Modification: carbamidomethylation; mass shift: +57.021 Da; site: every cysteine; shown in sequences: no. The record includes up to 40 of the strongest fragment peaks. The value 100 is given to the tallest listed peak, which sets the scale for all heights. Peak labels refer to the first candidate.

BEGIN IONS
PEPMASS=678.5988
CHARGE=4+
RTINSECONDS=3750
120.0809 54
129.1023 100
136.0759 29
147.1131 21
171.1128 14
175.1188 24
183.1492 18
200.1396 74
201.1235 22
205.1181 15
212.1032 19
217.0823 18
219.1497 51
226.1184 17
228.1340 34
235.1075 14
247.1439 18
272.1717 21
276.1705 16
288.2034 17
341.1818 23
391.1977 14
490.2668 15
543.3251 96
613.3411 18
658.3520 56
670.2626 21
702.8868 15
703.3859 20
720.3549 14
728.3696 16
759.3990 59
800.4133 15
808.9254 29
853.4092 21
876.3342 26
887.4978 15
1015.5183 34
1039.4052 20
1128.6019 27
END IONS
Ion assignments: y1 = 175.1188, y2 = 272.1717, y5 = 543.3251, y6 = 658.3520, y7 = 759.3990, y8 = 887.4978, y12^2 = 702.8868, y14^2 = 808.9254, b2 = 247.1439, b4 = 490.2668, b7 = 853.4092, y14-NH3^2 = 800.4133, a2 = 219.1497, internal-GI = 171.1128, internal-SE = 217.0823, internal-FS = 235.1075, internal-FK = 276.1705, internal-PDK = 341.1818, internal-FKD = 391.1977, imm(F) = 120.0809, y12^2 M+1 = 703.3859
Proposed sequence: VFKDFSELEPDKFQNKTN[+0.9840]GITPR (confidence 0.99)
Modifications: deamidation on N18; Calculated monoisotopic mass: 2710.3602 Da; Error: +2.2 ppm; Explained intensity: 53%; Bond coverage: 11 of 22; Source protein: Glycogen phosphorylase, liver form (PYGL, P06737); Protein positions: 468-490; Protein's organism: Homo sapiens; Observed mass: 2710.366 Da; Stretches of unproven order: V1-F2, K3-D4, F5-E7, L8-E9, P10-D11, K12-N15, G19-T21

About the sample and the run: Organism(s): Homo sapiens. Sample conditions: clinical group: histologically normal; time: fetal; material: liver; extract: basic reversed-phase peptide fractionation; method: basic reversed-phase fractionation, LTQ Orbitrap Elite; fraction: 21. Enzyme: trypsin. Fragmented using HCD.